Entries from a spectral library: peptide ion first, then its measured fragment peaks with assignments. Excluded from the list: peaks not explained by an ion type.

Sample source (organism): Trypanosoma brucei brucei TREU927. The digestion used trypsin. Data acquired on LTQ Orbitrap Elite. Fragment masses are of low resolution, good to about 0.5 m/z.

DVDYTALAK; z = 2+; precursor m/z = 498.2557
187.1 -> 55 a2+
215.0 -> 25 b2+
330.2 -> 10 b3+
402.3 -> 3 y4+
465.2 -> 3 a4+
489.1 -> 11 precursor-H2O++
503.4 -> 4 y5+
576.2 -> 26 b5-H2O+
666.4 -> 15 y6+
667.5 -> 4 y6+ 13C
781.5 -> 100 y7+
782.5 -> 26 y7+ 13C
Match probability: 99%

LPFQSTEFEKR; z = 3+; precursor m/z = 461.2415
183.1 -> 2 a2+
211.2 -> 3 b2+
290.2 -> 4 y4++
391.3 -> 9 y9+++
423.7 -> 100 y10+++
448.9 -> 5 y7++
513.0 -> 6 y8++
586.4 -> 35 y9++
635.0 -> 46 y10++
Match probability: 99%

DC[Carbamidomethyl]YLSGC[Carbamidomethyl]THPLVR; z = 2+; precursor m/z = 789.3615
274.3 -> 4 y2+
276.1 -> 9 b2+
387.3 -> 5 y3+
439.0 -> 22 b3+
440.2 -> 3 b3+ 13C
467.3 -> 3 y4-NH3+
484.3 -> 100 y4+
485.4 -> 18 y4+ 13C
513.9 -> 14 y9++
524.3 -> 6 a4+
552.4 -> 8 b4+
553.4 -> 3 b4+ 13C
570.5 -> 6 y10++
621.4 -> 29 y5+
622.4 -> 6 y5+ 13C
639.4 -> 7 b5+
652.1 -> 28 y11++
722.6 -> 20 y6+
732.0 -> 54 y12++
780.3 -> 20 precursor-H2O++
838.3 -> 2 b7-H2O+
882.5 -> 16 y7+
883.6 -> 8 y7+ 13C
939.6 -> 56 y8+
940.6 -> 25 y8+ 13C
1008.6 -> 6 y9-H2O+
1026.6 -> 80 y9+
1027.7 -> 38 y9+ 13C
1076.5 -> 10 b9-H2O+
1077.5 -> 8 b9-H2O+ 13C
1094.5 -> 52 b9+
1095.5 -> 17 b9+ 13C
1139.7 -> 15 y10+
1302.8 -> 7 y11+
1303.8 -> 2 y11+ 13C
1403.7 -> 11 b12+
1404.7 -> 9 b12+ 13C
Match probability: 99%

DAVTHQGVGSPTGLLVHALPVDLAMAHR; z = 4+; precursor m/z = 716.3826
312.3 -> 23 y2+
383.2 -> 17 y3+
514.2 -> 53 y4+
515.2 -> 10 y4+ 13C
585.3 -> 46 y5+
586.4 -> 14 y5+ 13C
637.9 -> 58 y18+++
652.4 -> 19 b6+
666.1 -> 58 y12++
698.5 -> 25 y6+
772.1 -> 21 y14++
808.4 -> 16 b8+
813.5 -> 24 y7+
814.5 -> 11 y7+ 13C
857.3 -> 31 y16++
870.9 -> 9 b18++
907.8 -> 8 y17++
912.7 -> 9 y8+
927.5 -> 63 b19++
952.4 -> 58 b10+
953.6 -> 23 b10+ 13C
956.4 -> 45 y18++
1009.7 -> 19 y9+
1025.9 -> 13 b21++
1028.4 -> 25 y20++
1083.3 -> 100 b22++
1140.0 -> 14 b23++
Match probability: 99%